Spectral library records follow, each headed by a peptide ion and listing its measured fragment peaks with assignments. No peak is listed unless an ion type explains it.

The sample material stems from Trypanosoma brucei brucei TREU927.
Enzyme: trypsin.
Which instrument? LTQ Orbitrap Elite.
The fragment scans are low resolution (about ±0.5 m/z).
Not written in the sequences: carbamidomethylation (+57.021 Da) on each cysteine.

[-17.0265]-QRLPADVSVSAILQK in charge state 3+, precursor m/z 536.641
332.8,75 b6++
379.7,116 y7++
382.5,114 b7++
388.3,150 y3+
416.8,491 b8-H2O++
423.3,80 y8++
425.6,395 b8++
466.4,716 b9-H2O++
501.2,364 y4+
502.4,65 y4+ isotope
519.2,425 b10++
521.4,105 y10-H2O++ or a5+
545.5,104 b11-H2O++
554.3,101 b11++
572.4,331 y5+
573.4,111 y5+ isotope
611.1,457 b12++
642.4,65 y6-NH3+
659.5,999 y6+
660.6,242 y6+ isotope
664.3,313 b6+
665.4,103 b6+ isotope
667.5,209 b13++
758.6,194 y7+
763.6,266 b7+
832.5,382 b8-H2O+
833.5,117 b8-H2O+ isotope
845.6,164 y8+
850.5,125 b8+
851.5,72 b8+ isotope
1107.7,68 b11+
Assignment confidence: near certain

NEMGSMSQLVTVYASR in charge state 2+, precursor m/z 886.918
496.3,956 y4+
497.3,169 y4+ isotope
595.3,268 y5+
596.4,62 y5+ isotope
632.3,59 b6-H2O+
650.3,76 b6+
696.4,999 y6+
697.4,216 y6+ isotope
765.6,482 y14++
795.5,402 y7+
796.4,99 y7+ isotope
848.4,76 b8-NH3+
908.5,351 y8+
909.5,188 y8+ isotope
978.5,137 b9+
979.4,66 b9+ isotope
1036.6,158 y9+
1059.6,126 b10-H2O+
1060.5,253 b10-NH3+
1077.6,180 b10+
1123.6,568 y10+
1124.7,278 y10+ isotope
1160.5,72 b11-H2O+
1254.8,145 y11+
1259.6,224 b12-H2O+
1260.6,198 b12-H2O+ isotope
1277.7,208 b12+
1278.7,104 b12+ isotope
1398.8,209 y13+
1399.8,116 y13+ isotope
1440.8,89 b13+
Assignment confidence: near certain

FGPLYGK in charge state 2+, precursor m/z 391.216
129.1,24 y1-H2O+
204.2,33 y2+
205.1,304 b2+
284.1,213 b3-H2O+
289.2,999 y5++
302.2,28 b3+
367.3,90 y3+
415.2,23 b4+
577.4,375 y5+
578.4,121 b5+
579.4,62 b5+ isotope
634.5,155 y6+
Assignment confidence: near certain